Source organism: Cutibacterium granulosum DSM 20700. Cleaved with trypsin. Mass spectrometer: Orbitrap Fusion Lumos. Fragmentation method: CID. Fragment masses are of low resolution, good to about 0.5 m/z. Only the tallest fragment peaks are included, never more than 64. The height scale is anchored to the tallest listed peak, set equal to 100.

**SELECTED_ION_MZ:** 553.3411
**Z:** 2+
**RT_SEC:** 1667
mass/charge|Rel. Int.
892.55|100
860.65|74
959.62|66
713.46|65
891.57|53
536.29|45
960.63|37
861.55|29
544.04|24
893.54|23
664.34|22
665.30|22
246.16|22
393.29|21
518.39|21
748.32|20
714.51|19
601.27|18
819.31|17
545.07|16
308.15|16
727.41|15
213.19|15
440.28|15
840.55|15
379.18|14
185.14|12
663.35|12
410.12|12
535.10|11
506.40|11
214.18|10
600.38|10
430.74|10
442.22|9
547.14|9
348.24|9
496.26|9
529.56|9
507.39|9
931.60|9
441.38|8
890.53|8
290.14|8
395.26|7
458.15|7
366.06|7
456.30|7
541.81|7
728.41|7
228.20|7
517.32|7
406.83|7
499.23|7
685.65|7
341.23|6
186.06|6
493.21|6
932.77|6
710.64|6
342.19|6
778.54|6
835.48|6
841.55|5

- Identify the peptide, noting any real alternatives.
  RIQTTIFVK (confidence 0.99)

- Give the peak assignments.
  228.20 y2-H2O+, 246.16 y2+, 393.29 y3+, 499.23 b4+, 506.40 y4+, 600.38 b5+, 713.46 b6+, 714.51 b6+ isotope, 860.65 b7+, 861.55 b7+ isotope, 931.60 y8-H2O+ or a8+, 959.62 b8+, 960.63 b8+ isotope

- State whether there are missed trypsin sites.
  The chain stayed uncut after R1, which makes 1.

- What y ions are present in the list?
  y2, y3 and y4.

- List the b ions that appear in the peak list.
  b4, b5, b6, b7 and b8.

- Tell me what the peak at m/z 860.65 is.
  At m/z 860.65: b7+, corresponding to the first 7 residues (RIQTTIF), charge 1+.